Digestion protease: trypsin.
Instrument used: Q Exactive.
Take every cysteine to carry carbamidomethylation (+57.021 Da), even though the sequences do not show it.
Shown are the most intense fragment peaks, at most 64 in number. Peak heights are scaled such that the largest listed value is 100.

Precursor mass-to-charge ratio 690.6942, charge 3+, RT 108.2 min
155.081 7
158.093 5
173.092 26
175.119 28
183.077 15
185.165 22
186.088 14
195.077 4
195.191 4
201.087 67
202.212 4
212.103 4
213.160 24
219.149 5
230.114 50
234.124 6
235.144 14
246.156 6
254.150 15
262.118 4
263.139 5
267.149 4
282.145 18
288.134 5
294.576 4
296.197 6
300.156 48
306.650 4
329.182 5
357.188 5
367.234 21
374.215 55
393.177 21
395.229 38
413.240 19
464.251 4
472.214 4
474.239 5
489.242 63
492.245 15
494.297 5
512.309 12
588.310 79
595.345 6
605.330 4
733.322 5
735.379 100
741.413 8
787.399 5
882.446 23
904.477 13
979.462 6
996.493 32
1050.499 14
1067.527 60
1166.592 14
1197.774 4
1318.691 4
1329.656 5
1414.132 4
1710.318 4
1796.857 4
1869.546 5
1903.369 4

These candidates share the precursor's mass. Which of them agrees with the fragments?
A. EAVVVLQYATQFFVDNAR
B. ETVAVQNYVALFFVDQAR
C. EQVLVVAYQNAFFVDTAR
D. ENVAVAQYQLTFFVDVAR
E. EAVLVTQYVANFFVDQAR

E, which is EAVLVTQYVANFFVDQAR. The b and y ions that match come to 5 for A, 7 for B, 2 for C, 2 for D and 17 for E.

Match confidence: 0.99
Peak labels:
735.379  y6
588.310  y5
201.087  b2
489.242  y4
1067.527  y9
374.215  y3
230.114  int(TQ)
300.156  b3
395.229  b4-18
996.493  y8
175.119  y1
173.092  a2
213.160  int(VL)
882.446  y7
185.165  int(VL-28)
393.177  int(TQY)
413.240  b4
282.145  b3-18
492.245  int(VTQY)
183.077  b2-18
186.088  int(AN)
1050.499  y9-17
1166.592  y10
235.144  int(YV-28)
904.477  b8
512.309  b5
741.413  b7
234.124  int(NF-28)
595.345  b6-18
246.156  y2
979.462  y8-17
158.093  y1-17
1329.656  y11
494.297  b5-18
263.139  int(YV)
329.182  int(VTQ)
357.188  y3-17
472.214  y4-17
212.103  int(TQ-18)
262.118  int(NF)